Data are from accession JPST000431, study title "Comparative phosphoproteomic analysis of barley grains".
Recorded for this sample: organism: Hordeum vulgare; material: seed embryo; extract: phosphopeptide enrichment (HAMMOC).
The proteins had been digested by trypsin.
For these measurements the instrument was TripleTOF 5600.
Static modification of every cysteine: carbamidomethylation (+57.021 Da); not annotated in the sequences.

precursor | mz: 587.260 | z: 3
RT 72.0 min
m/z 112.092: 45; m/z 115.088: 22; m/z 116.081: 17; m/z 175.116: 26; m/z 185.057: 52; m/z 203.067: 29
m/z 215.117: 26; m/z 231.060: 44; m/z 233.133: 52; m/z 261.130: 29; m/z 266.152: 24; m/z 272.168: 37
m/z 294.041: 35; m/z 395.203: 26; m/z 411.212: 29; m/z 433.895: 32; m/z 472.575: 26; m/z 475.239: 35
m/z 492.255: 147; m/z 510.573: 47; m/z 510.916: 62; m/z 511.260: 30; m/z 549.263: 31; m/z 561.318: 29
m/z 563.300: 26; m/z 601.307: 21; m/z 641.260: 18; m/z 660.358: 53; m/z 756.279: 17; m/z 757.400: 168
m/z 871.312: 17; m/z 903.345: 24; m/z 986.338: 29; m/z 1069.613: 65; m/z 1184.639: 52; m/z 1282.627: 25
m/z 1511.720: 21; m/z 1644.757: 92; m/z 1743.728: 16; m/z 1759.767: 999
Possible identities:
1. DDDDDDRRPPAPYGR (very high, 99%)
Molecular formula: C71H106N24O29; Monoisotopic mass: 1758.7558 Da; Share of listed intensity explained: 73%; Observed mass: 1758.758 Da
Peak identities: 175.116 -> y1, 203.067 -> a2, 215.117 -> y2-17, 231.060 -> b2, 266.152 -> int PPA, 395.203 -> y3, 475.239 -> y4-17, 492.255 -> y4, 563.300 -> y5, 660.358 -> y6, 757.400 -> y7, 986.338 -> b8-17, 1069.613 -> y9, 1184.639 -> y10, 1282.627 -> y11-17, 1511.720 -> y13-18, 1644.757 -> y14, 1759.767 -> p